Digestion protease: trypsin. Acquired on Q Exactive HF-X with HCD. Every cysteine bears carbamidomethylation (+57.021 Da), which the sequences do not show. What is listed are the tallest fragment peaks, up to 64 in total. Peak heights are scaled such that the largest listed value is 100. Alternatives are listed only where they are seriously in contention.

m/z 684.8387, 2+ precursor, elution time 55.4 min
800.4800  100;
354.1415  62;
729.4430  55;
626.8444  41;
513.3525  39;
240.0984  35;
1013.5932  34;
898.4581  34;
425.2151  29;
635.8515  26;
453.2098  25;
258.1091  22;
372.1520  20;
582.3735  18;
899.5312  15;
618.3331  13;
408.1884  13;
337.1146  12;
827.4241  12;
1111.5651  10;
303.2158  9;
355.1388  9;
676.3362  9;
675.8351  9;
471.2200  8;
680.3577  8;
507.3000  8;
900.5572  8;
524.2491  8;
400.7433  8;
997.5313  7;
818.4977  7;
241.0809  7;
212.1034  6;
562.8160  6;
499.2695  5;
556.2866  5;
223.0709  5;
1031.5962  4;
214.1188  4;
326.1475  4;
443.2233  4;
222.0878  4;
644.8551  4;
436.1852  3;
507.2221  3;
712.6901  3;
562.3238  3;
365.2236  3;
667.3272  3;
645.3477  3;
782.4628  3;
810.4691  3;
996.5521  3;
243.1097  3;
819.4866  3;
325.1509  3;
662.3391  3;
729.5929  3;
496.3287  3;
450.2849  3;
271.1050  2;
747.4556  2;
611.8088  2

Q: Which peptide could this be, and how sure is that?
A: EQNVAFS(+79.97)PLKR, probability 0.99

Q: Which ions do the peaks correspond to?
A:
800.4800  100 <y(7)-H3PO4+>;
354.1415  62 <b(3)-H2O+>;
729.4430  55 <y(6)-H3PO4+>;
626.8444  41 <unknown>;
513.3525  39 <y(4)+>;
240.0984  35 <b(2)-H2O+>;
1013.5932  34 <y(9)-H3PO4+>;
898.4581  34 <y(7)+>;
425.2151  29 <unknown>;
635.8515  26 <prec-H3PO4++>;
453.2098  25 <b(4)-H2O+>;
258.1091  22 <b(2)+>;
372.1520  20 <b(3)+>;
582.3735  18 <y(5)-H3PO4+>;
899.5312  15 <y(8)-H3PO4+>;
618.3331  13 <unknown>;
408.1884  13 <unknown>;
337.1146  12 <unknown>;
827.4241  12 <y(6)+>;
1111.5651  10 <y(9)+>;
303.2158  9 <y(2)+>;
355.1388  9 <unknown>;
676.3362  9 <prec-NH3++>;
675.8351  9 <prec-H2O++>;
471.2200  8 <b(4)+>;
680.3577  8 <y(5)+>;
507.3000  8 <y(9)-H3PO4++>;
900.5572  8 <unknown>;
524.2491  8 <b(5)-H2O+>;
400.7433  8 <y(7)-H3PO4++>;
997.5313  7 <y(8)+>;
818.4977  7 <unknown>;
241.0809  7 <b(2)-NH3+>;
212.1034  6 <unknown>;
562.8160  6 <unknown>;
499.2695  5 <y(8)++>;
556.2866  5 <y(9)++>;
223.0709  5 <unknown>;
1031.5962  4 <unknown>;
214.1188  4 <NV internal>;
326.1475  4 <unknown>;
443.2233  4 <a(4)+>;
222.0878  4 <unknown>;
644.8551  4 <unknown>;
436.1852  3 <unknown>;
507.2221  3 <unknown>;
712.6901  3 <unknown>;
562.3238  3 <unknown>;
365.2236  3 <y(6)-H3PO4++>;
667.3272  3 <unknown>;
645.3477  3 <unknown>;
782.4628  3 <unknown>;
810.4691  3 <unknown>;
996.5521  3 <unknown>;
243.1097  3 <QN internal>;
819.4866  3 <unknown>;
325.1509  3 <unknown>;
662.3391  3 <y(5)-H2O+>;
729.5929  3 <unknown>;
496.3287  3 <y(4)-NH3+>;
450.2849  3 <y(8)-H3PO4++>;
271.1050  2 <unknown>;
747.4556  2 <unknown>;
611.8088  2 <y(10)-NH3++>

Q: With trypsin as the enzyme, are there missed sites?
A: missed=1; after K10.

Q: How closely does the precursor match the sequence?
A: The calculated m/z comes out at 684.8372, for an error of +2.2 ppm.